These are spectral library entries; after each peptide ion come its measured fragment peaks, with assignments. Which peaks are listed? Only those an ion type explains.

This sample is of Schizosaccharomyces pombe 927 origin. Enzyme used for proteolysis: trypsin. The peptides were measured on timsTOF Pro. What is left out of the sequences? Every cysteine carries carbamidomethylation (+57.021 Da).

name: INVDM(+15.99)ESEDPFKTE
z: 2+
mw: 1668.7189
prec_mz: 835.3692
ions:
  228.132: 14  # b2+
  327.199: 13  # b3+
  373.225: 16  # int(PFK)
  377.203: 12  # y3+
  442.230: 12  # b4+
  479.143: 8  # int(DM(+15.99)ES)
  524.271: 11  # y4+
  589.262: 9  # b5+
  621.322: 100  # y5+
  718.310: 7  # b6+
  736.351: 32  # y6+
  935.401: 8  # y8-NH3+
  952.429: 29  # y8+
  1049.407: 9  # b9+
  1081.468: 13  # y9+
  1424.597: 13  # y12-H2O+
  1425.553: 16  # y12-NH3+
  1522.665: 14  # b13+
  1538.639: 7  # y13-H2O+
Estimated confidence: very high, 99%

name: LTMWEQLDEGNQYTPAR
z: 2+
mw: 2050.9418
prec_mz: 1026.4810
ions:
  343.208: 100  # y3+
  419.174: 52  # int(TMW)
  444.258: 65  # y4+
  532.261: 24  # b4+
  575.226: 37  # int(MWEQ)
  607.323: 66  # y5+
  643.295: 17  # b5-H2O+
  661.299: 49  # b5+
  761.366: 22  # a6+
  789.357: 57  # b6+
  845.377: 41  # y14-NH3++
  849.416: 15  # y7+
  884.431: 14  # b7-H2O+
  906.445: 60  # y8+
  1150.518: 100  # y10+
  1706.781: 74  # y14+
  1837.813: 24  # y15+
Estimated confidence: very high, 99%

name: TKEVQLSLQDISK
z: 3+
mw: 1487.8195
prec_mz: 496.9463
ions:
  230.152: 16  # b2+
  234.146: 100  # y2+
  244.092: 15  # int(QD)
  329.180: 18  # int(QLS)
  341.185: 39  # b3-H2O+
  347.222: 23  # y3+
  357.176: 27  # int(EVQ)
  359.195: 47  # b3+
  430.266: 16  # a4+
  440.245: 13  # b4-H2O+
  441.255: 24  # b8-H2O++
  444.209: 24  # int(SLQD)
  458.260: 43  # b4+
  462.262: 29  # y4+
  485.275: 11  # int(KEVQ)
  569.291: 18  # b5-NH3+
  573.284: 33  # y5-NH3+
  590.316: 29  # y5+
  699.405: 17  # b6+
  703.399: 87  # y6+
  790.428: 50  # y7+
Estimated confidence: very high, 99%

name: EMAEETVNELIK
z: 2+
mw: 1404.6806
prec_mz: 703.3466
ions:
  233.095: 22  # a2+
  243.081: 10  # b2-H2O+
  261.090: 11  # b2+
  332.125: 13  # b3+
  343.163: 23  # int(VNE)
  355.273: 10  # y3-H2O+
  373.280: 19  # y3+
  431.176: 13  # int(AEET)
  502.333: 11  # y4+
  616.366: 62  # y5+
  673.247: 21  # b6-H2O+
  715.432: 38  # y6+
  798.469: 14  # y7-H2O+
  799.440: 10  # y7-NH3+
  816.484: 100  # y7+
  945.525: 97  # y8+
  1074.576: 65  # y9+
  1127.597: 10  # y10-H2O+
  1145.610: 41  # y10+
Estimated confidence: very high, 99%